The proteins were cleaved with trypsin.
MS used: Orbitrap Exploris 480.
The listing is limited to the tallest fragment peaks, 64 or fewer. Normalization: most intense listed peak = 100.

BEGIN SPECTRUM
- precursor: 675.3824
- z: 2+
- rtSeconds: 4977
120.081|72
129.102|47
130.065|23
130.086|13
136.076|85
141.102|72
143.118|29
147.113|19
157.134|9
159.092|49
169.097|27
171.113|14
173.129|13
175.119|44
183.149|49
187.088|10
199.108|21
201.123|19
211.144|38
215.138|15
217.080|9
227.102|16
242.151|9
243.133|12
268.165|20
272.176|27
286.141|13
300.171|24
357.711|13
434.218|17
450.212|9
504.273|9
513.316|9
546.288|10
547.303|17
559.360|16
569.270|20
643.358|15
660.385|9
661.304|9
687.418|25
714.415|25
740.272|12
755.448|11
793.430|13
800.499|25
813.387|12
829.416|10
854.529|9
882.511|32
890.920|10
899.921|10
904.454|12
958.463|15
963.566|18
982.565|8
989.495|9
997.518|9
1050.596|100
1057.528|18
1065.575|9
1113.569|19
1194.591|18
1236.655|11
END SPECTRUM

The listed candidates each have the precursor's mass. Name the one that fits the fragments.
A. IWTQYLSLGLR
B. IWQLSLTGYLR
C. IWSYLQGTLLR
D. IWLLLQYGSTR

C

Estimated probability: 99%
Ion assignments: 1050.596 = y9+; 136.076 = immonium Y; 159.092 = immonium W; 175.119 = y1+; 272.176 = a2+; 687.418 = y6+; 800.499 = y7+; 300.171 = b2+; 963.566 = y8+; 559.360 = y5+